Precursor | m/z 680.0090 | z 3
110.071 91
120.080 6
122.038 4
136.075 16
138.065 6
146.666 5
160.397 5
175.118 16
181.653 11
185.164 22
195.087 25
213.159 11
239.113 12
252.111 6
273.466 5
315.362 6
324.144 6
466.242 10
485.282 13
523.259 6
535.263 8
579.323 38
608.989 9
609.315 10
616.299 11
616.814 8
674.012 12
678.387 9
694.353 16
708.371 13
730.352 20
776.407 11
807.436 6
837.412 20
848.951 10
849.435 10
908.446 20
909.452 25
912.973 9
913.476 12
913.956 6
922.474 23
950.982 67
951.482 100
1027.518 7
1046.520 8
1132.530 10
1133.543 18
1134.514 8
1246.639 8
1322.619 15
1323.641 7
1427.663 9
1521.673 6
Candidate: HGFIRPESSGYLDLYQR (prob. 0.99)
Elemental formula: C92H136N26O27
Mass error: -0.8 ppm
Matched intensity: 58%
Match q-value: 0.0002
Identified fragments:
imm. H 110.07
imm. F 120.08
imm. Y 136.08
y1 175.12
b2 195.09
b3-H2O 324.14
y3 466.24
y4 579.32
b11++ 616.30
parent-H2O+++ 674.01
y5 694.35
b13++ 730.35
y6 807.44
y15-H2O++ 913.48
y15-NH3++ 913.96
y15++ 922.47
y16++ 950.98
y16++ isotope 951.48
y8 1027.52
y12 1427.66

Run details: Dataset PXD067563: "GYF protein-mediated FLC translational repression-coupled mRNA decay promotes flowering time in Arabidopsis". The sample analysed here came from Arabidopsis thaliana. Proteins were proteolysed with trypsin. Run on Orbitrap Eclipse, fragmented with HCD.